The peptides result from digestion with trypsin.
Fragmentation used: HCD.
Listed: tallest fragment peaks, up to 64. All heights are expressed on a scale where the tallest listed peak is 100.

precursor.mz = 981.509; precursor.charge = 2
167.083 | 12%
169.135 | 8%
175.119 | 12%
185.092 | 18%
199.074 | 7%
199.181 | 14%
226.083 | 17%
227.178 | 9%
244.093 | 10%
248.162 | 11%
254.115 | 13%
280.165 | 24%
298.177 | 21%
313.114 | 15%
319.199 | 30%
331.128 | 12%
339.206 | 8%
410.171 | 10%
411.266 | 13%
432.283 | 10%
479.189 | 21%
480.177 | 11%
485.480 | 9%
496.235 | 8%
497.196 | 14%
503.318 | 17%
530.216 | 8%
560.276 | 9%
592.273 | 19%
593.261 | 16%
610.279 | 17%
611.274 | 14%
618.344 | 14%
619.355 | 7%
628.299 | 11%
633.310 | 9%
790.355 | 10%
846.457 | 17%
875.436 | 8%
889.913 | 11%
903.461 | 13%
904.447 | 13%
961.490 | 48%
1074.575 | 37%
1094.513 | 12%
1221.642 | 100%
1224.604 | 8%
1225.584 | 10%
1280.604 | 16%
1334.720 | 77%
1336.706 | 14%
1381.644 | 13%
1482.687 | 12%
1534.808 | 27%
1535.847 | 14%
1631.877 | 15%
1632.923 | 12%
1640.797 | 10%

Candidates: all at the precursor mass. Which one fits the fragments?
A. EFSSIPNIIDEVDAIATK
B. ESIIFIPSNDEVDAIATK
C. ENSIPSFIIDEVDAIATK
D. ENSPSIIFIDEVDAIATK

D fits best. Looking at matched b and y ions, we get 8 for A, 7 for B, 13 for C and 15 for D.

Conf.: near certain
Fragment annotation:
ion	m/z
y2	248.162
y3	319.199
y4	432.283
y5	503.318
y6	618.344
y8	846.457
y9	961.490
y10	1074.575
y11	1221.642
y12	1334.720
y14	1534.808
y15	1631.877
b2	244.093
b3	331.128
b6	628.299
b2-H2O	226.083
b3-H2O	313.114
b4-H2O	410.171
b5-H2O	497.196
b6-H2O	610.279
b6-NH3	611.274
SP-H2O internal	167.083
SP internal	185.092
II-CO internal	199.181
II internal	227.178
PSI-H2O internal	280.165
PSI internal	298.177